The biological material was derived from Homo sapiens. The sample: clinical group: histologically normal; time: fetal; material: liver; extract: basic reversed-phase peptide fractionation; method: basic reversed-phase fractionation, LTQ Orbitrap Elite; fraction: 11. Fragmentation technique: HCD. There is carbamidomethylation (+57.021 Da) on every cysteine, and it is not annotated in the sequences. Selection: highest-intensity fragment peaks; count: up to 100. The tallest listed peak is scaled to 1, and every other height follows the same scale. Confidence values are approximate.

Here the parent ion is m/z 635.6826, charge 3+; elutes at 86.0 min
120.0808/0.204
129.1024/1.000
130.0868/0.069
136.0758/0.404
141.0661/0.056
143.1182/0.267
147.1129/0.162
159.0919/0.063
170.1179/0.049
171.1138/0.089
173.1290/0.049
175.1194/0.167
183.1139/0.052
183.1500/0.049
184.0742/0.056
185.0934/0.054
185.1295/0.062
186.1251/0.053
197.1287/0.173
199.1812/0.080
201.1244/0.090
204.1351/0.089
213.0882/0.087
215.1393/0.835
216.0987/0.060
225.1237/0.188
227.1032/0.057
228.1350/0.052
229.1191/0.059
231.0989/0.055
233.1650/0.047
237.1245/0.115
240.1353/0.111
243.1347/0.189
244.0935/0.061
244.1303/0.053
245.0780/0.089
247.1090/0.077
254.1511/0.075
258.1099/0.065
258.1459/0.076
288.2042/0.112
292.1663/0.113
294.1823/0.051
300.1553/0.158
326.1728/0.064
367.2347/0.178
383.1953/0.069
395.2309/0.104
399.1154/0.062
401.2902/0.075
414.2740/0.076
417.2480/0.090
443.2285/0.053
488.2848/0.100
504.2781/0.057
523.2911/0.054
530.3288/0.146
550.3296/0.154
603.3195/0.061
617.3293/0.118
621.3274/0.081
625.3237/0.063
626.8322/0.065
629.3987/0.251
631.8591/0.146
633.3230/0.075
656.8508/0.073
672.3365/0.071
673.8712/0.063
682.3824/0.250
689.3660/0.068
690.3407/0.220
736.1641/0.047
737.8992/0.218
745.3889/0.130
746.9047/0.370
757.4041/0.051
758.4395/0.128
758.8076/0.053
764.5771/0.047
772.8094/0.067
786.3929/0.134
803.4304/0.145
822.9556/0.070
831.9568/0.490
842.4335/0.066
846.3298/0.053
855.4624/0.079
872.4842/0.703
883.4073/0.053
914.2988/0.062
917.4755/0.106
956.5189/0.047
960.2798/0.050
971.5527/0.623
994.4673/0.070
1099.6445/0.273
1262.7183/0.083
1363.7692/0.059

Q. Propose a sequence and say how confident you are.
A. ELGLETYKVNEVERLI (99%)

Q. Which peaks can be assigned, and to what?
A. y3 = 401.2902, y4 = 530.3288, y5 = 629.3987, y6 = 758.4395, y7 = 872.4842, y8 = 971.5527, y9 = 1099.6445, y9²⁺ = 550.3296, y10 = 1262.7183, y10²⁺ = 631.8591, y11 = 1363.7692, y11²⁺ = 682.3824, y12²⁺ = 746.9047, y14²⁺ = 831.9568, b2 = 243.1347, b3 = 300.1553, y7-NH3 = 855.4624, y11-NH3²⁺ = 673.8712, y12-H2O²⁺ = 737.8992, y14-H2O²⁺ = 822.9556, b2-H2O = 225.1237, b4-H2O = 395.2309, b6-H2O = 625.3237, b8-NH3 = 917.4755, a2 = 215.1393, int(LG-CO) = 143.1182, int(LG) = 171.1138, int(EV-CO) = 201.1244, int(ET-H2O) = 213.0882, int(NE-CO) = 216.0987, int(EV) = 229.1191, int(ET) = 231.0989, int(NE) = 244.0935, int(YK) = 292.1663, imm. Y = 136.0758

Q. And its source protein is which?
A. Amine oxidase [flavin-containing] B (MAOB, P27338), residues 74 to 89.